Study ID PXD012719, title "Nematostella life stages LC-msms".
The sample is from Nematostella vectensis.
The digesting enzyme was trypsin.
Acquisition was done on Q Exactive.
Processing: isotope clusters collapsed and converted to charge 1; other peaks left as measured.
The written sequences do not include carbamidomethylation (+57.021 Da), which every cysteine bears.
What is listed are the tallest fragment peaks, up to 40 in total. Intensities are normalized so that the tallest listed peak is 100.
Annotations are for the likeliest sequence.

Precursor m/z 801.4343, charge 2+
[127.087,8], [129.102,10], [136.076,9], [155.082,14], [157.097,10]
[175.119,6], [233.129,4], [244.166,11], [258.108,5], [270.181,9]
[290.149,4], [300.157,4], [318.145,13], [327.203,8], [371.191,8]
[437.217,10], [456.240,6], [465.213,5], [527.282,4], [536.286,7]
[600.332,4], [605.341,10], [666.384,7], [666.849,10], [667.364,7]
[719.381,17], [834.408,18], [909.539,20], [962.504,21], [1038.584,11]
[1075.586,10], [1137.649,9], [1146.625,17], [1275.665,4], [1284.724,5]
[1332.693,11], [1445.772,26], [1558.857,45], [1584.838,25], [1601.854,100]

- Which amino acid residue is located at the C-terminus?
  Arginine, R.

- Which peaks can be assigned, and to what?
  129.102 is a1, 136.076 is immonium Y, 157.097 is b1, 175.119 is y1, 258.108 is int. GEA, 270.181 is b2, 300.157 is int. LGE, 318.145 is int. PGY, 327.203 is b3, 371.191 is int. LGEA, 456.240 is b4, 527.282 is b5, 605.341 is y5, 666.849 is y12 2+, 719.381 is y6, 834.408 is y7, 962.504 is y8, 1075.586 is y9, 1146.625 is y10, 1275.665 is y11, 1332.693 is y12, 1445.772 is y13, 1601.854 is parent

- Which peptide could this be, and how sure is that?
  1) (carb)-LLGEALKDNPGYLR (0.85)

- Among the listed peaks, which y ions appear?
  y1, y5, y6, y7, y8, y9, y10, y11, y12 and y13.

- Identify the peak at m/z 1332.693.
  Identity of m/z 1332.693: y12 - the last 12 residues (GEALKDNPGYLR), charge 1+.

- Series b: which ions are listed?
  b1, b2, b3, b4 and b5.